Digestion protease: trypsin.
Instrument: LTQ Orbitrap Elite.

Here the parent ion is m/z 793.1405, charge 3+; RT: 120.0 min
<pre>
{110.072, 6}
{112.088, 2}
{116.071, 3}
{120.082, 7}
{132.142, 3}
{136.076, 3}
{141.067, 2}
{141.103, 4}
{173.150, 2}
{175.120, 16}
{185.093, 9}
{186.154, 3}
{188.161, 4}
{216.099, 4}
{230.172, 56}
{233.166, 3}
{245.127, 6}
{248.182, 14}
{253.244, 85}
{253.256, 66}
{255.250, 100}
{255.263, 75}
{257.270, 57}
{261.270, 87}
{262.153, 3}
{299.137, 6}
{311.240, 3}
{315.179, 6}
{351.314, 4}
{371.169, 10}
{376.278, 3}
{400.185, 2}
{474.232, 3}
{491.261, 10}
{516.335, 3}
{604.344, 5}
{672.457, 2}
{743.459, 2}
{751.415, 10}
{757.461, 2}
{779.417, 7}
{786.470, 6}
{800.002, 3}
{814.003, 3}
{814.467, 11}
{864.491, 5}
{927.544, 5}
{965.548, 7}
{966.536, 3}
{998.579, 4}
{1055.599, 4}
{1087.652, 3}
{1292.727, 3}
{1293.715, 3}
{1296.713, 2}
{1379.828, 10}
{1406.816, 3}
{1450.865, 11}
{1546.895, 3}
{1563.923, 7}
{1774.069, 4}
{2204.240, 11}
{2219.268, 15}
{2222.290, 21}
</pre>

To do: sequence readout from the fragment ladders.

The precursor has m/z 793.1405 and charge 3+, which gives a neutral mass of 2376.400 Da.

y ladder as read from the C-terminus, with water plus a proton (19.018) as the base:
y1 175.120: +156.102 = R
y2 262.153: +87.033 = S
y 491.261: +229.108 = a mass that would fit Q + T
y 604.344: +113.083 = L/I
y 751.415: +147.071 = F
y 864.491: +113.076 = L/I
y 965.548: +101.057 = T
y 1379.828: +414.280 = a mass that would fit G + K(+229.16)
y 1450.865: +71.037 = A
What remains between the final y ion and the whole peptide (MH+)? 926.54 = residues left unassigned

b ladder from the N-terminus, baseline proton = 1.007:
b2 185.093: +184.086 = a mass that would fit P + S
b3 299.137: +114.044 = N
b4 400.185: +101.048 = T
b6 814.467: +414.282 = a mass that would fit G + K(+229.16)
b7 927.544: +113.077 = L/I
b8 998.579: +71.035 = A
b9 1055.599: +57.020 = G
b 1774.069: +718.470 = residues left unassigned

Between the cleavages of b 1055.599 and y 965.548, by the precursor mass: 357.27 = K(+229.16)

Result: <184.086>NT<414.282>LAGK[+229.1629]TLFL<229.108>SR, incomplete where a mass is shown. Leu and Ile weigh the same, so both are written L.

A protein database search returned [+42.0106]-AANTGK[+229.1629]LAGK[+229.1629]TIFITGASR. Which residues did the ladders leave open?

- [+42.0106]-AA: calculated 184.085, observed 184.086
- GK[+229.1629]: calculated 414.279, observed 414.282
- TGA: calculated 229.106, observed 229.108
The whole peptide comes to 2376.389 Da, against 2376.400 measured.

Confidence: 0.99
Ions assigned: whole tag 230.172, y1 175.120, b6 814.467, y12 1450.865, y7 751.415, y5 491.261, y11 1379.828, b2 185.093, y9 965.548, F immonium 120.082, a6 786.470, y3-H2O 315.179, y2-NH3 245.127, b3 299.137, y6 604.344, y8 864.491, b7 927.544, b13 1774.069, b8 998.579, b9 1055.599, b12++ 814.003, y2 262.153, y5-NH3 474.232, b4 400.185, b11++ 757.461, R-NH3 immonium 112.088